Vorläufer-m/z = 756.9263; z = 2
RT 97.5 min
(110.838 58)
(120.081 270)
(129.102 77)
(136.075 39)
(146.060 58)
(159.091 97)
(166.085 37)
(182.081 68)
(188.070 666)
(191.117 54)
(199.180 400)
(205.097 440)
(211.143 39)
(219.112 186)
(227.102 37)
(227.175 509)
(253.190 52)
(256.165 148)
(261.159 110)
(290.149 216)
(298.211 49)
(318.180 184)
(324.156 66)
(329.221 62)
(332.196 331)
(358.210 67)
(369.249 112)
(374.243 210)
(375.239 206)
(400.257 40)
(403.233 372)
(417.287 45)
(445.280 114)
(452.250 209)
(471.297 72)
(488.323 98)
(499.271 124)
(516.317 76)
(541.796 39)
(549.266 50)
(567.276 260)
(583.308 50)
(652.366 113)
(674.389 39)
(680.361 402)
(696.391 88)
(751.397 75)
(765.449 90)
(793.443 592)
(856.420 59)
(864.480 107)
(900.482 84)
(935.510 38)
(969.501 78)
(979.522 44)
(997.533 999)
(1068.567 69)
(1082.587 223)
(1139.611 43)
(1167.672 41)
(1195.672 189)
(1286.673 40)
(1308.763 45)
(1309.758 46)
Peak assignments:
y1	205.097
y2	318.180
y5	674.389
y7	900.482
y8	997.533
y8^2	499.271
y9	1068.567
y10	1139.611
y11	1286.673
b2	227.175
b3	374.243
b4	445.280
b5	516.317
b10	1082.587
b10^2	541.796
b11	1195.672
b12	1308.763
y8-H2O	979.522
a2	199.180
a4	417.287
a5	488.323
a11	1167.672
int. FA-CO	191.117
int. FA	219.112
int. PE	227.102
int. LF	261.159
int. FAA	290.149
int. PPE	324.156
int. LFA	332.196
int. LFAA	403.233
int. PPEK	452.250
int. PPEKD	567.276
int. PEKDI	583.308
int. PPEKDI	680.361
int. PEKDIL	696.391
immonium F	120.081
immonium W	159.091
b12 M+1	1309.758
Peptide: ILFAAPPEKDILW [99%]
Modified residues: none
Monoisotopic mass: 1511.8388 Da
Bonds covered: 9 of 12
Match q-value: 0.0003
Protein: Leucine--tRNA ligase, mitochondrial (LARS2, Q15031)
Position in protein: 666-678
Taxon: Homo sapiens

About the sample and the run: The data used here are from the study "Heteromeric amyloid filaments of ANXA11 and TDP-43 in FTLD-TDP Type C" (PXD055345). The sample was sourced from Homo sapiens. Recorded for this sample: material: prefrontal cortex, sarkosyl-insoluble filament extract; clinical group: FTLD-TDP type C; extract: sarkosyl-insoluble, chymotrypsin digest; fraction: 1. Proteolysis was carried out with chymotrypsin. Measured on Q Exactive Plus (HCD).